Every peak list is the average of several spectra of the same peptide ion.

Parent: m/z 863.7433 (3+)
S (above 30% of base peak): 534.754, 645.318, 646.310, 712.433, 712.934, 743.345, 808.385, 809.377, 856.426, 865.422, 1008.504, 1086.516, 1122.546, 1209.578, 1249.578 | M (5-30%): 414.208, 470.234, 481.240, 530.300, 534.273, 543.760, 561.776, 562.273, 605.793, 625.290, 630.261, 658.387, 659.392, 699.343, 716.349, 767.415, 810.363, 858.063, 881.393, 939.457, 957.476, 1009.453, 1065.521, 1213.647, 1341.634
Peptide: PPQFC(cam)IITEYMSGGSLYDFVHK - 99%
Modifications: carbamidomethylation on C5; Molecular formula: C119H173N27O34S2; Theoretical neutral mass: 2588.2080 Da
Ions assigned: 1086.52: b9; 808.39: y6; 743.35: b6; 645.32: y5; 809.38: y6 13C; 856.43: b7; 1209.58: y11; 1122.55: y10; 1249.58: b10; 1008.50: y8; 1065.52: y9; 858.06: precursor-NH3+++; 957.48: b8; 939.46: b8-H2O; 534.27: FC(cam)II internal; 470.23: b4; 530.30: y4; 630.26: b5; 562.27: y10++ 13C; 561.78: y10++

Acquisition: Derived from Zea mays. Fragmentation was done with CID.